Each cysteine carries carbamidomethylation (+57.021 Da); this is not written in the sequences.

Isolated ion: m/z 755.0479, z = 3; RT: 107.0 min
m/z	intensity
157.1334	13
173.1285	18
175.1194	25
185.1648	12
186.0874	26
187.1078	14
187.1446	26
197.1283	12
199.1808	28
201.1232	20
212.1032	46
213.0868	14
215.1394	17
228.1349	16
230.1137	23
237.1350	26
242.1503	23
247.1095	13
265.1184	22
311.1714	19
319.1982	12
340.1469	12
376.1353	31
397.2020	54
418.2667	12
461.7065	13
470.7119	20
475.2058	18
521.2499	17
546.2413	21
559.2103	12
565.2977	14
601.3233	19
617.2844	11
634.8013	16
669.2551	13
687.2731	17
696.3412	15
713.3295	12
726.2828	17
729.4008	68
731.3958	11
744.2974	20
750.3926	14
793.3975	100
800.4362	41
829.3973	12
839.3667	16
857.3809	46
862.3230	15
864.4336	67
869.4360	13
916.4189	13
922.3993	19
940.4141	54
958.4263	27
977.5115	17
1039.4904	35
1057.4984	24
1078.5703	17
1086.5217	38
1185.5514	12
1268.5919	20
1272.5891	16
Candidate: EYEHQGITVQTIAPMM(+15.99)VATK
Match confidence: 75%
Next best: EYEHQGITVQTIAPM(+15.99)MVATK 10%
Protein match: Very-long-chain 3-oxooacyl-coA reductase let-767 (let-767, Q09517) | Species: Caenorhabditis elegans | Observed mass: 2262.122 Da
Identified fragments for the first candidate:
157.1334	13	n/a
173.1285	18	n/a
175.1194	25	n/a
185.1648	12	n/a
186.0874	26	QG internal
187.1078	14	n/a
187.1446	26	IT-CO internal
197.1283	12	IT-H2O internal
199.1808	28	n/a
201.1232	20	y4-NH3++
212.1032	46	QT-H2O internal
213.0868	14	n/a
215.1394	17	IT internal
228.1349	16	VQ internal
230.1137	23	QT internal
237.1350	26	n/a
242.1503	23	n/a
247.1095	13	M(+15.99)V internal
265.1184	22	a2
311.1714	19	n/a
319.1982	12	y3
340.1469	12	n/a
376.1353	31	PMM(+15.99) internal
397.2020	54	y7++
418.2667	12	y4
461.7065	13	n/a
470.7119	20	b8-H2O++
475.2058	18	PMM(+15.99)V internal
521.2499	17	n/a
546.2413	21	PMM(+15.99)VA internal
559.2103	12	b4
565.2977	14	y5
601.3233	19	n/a
617.2844	11	n/a
634.8013	16	b11-H2O++
669.2551	13	b5-H2O
687.2731	17	b5
696.3412	15	y6
713.3295	12	n/a
726.2828	17	b6-H2O
729.4008	68	y7-CH4SO
731.3958	11	n/a
744.2974	20	b6
750.3926	14	n/a
793.3975	100	y7
800.4362	41	y8-CH4SO
829.3973	12	n/a
839.3667	16	b7-H2O
857.3809	46	b7
862.3230	15	n/a
864.4336	67	y8
869.4360	13	n/a
916.4189	13	n/a
922.3993	19	n/a
940.4141	54	b8-H2O
958.4263	27	b8
977.5115	17	y9
1039.4904	35	b9-H2O
1057.4984	24	b9
1078.5703	17	y10
1086.5217	38	n/a
1185.5514	12	b10
1268.5919	20	b11-H2O
1272.5891	16	n/a

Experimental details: The study's record names Caenorhabditis elegans and Homo sapiens. Proteins were proteolysed with trypsin. The measurements used Q Exactive HF as the mass spectrometer and HCD for fragmentation.